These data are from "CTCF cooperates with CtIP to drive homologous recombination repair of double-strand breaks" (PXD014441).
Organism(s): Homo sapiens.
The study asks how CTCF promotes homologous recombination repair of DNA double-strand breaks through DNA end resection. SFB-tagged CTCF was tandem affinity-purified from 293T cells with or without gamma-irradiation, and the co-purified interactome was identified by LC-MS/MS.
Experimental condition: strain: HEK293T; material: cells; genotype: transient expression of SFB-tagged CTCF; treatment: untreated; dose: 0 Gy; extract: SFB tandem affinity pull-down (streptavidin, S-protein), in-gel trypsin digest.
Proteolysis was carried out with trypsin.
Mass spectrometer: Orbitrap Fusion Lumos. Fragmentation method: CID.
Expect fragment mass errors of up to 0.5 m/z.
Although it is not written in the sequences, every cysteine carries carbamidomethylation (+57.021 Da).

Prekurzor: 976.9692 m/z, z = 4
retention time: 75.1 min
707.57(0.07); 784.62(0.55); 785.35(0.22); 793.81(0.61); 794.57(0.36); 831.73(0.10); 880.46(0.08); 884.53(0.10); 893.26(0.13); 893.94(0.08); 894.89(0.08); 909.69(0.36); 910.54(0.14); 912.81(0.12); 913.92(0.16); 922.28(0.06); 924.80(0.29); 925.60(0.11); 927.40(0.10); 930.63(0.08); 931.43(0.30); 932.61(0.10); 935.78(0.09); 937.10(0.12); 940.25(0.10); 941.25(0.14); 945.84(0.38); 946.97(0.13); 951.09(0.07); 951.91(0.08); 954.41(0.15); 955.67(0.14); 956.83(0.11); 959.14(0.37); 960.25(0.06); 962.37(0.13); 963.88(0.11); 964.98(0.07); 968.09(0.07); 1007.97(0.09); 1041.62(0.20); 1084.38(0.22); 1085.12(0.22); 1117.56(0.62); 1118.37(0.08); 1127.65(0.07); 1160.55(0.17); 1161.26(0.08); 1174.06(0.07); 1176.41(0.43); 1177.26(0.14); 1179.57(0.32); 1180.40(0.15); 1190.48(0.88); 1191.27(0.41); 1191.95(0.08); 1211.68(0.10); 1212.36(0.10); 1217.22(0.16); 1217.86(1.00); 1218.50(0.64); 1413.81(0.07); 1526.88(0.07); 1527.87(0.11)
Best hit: no peptide assigned
Precursor neutral mass: 3903.848 Da